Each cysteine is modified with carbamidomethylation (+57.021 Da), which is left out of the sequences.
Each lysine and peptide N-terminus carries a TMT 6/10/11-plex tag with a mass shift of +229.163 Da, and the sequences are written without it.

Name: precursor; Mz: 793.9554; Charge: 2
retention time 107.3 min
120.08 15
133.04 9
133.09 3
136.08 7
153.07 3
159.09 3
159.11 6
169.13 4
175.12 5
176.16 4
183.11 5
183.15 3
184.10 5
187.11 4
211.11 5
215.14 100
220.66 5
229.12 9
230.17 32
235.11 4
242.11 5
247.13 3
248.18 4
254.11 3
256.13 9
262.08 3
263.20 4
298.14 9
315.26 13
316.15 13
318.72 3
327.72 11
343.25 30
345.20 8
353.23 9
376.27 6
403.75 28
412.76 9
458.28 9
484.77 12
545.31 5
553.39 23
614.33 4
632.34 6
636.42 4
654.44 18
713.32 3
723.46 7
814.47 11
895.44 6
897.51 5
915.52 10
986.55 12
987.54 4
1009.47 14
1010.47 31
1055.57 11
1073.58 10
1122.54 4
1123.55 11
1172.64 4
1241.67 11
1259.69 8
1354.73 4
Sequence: IPITCTASVSLPV (0.99)
Mods: only the fixed ones
Formula: C68[13C]4H124N15[15N]O21S
Precursor error: +0.6 ppm
Backbone bonds with an ion: 9 of 12
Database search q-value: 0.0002
Order taken from the database: P2-I3, V9-S10, P12-V13
Explained peaks:
120.08 15 <n/a>
133.04 9 <imm. C(cam)>
133.09 3 <n/a>
136.08 7 <n/a>
153.07 3 <n/a>
159.09 3 <n/a>
159.11 6 <int. SV-CO>
169.13 4 <n/a>
175.12 5 <n/a>
176.16 4 <n/a>
183.11 5 <n/a>
183.15 3 <n/a>
184.10 5 <n/a>
187.11 4 <int. SV>
211.11 5 <n/a>
215.14 100 <y2+>
220.66 5 <n/a>
229.12 9 <n/a>
230.17 32 <cleaved tag>
235.11 4 <n/a>
242.11 5 <n/a>
247.13 3 <n/a>
248.18 4 <n/a>
254.11 3 <n/a>
256.13 9 <n/a>
262.08 3 <int. TC>
263.20 4 <n/a>
298.14 9 <n/a>
315.26 13 <a1+>
316.15 13 <n/a>
318.72 3 <n/a>
327.72 11 <n/a>
343.25 30 <b1+>
345.20 8 <n/a>
353.23 9 <n/a>
376.27 6 <n/a>
403.75 28 <n/a>
412.76 9 <n/a>
458.28 9 <n/a>
484.77 12 <n/a>
545.31 5 <n/a>
553.39 23 <b3+>
614.33 4 <n/a>
632.34 6 <n/a>
636.42 4 <b4-H2O+>
654.44 18 <b4+>
713.32 3 <n/a>
723.46 7 <n/a>
814.47 11 <b5+>
895.44 6 <n/a>
897.51 5 <b6-H2O+>
915.52 10 <b6+>
986.55 12 <b7+>
987.54 4 <n/a>
1009.47 14 <n/a>
1010.47 31 <n/a>
1055.57 11 <b8-H2O+>
1073.58 10 <b8+>
1122.54 4 <n/a>
1123.55 11 <n/a>
1172.64 4 <n/a>
1241.67 11 <b10-H2O+>
1259.69 8 <b10+>
1354.73 4 <n/a>

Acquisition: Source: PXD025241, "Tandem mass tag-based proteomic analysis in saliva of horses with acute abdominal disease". Source species: Equus caballus. Sample conditions: material: saliva; mixed conditions: acute abdominal disease and healthy horses with pooled internal standard. The digestion used trypsin. Spectrometer: Q Exactive Plus.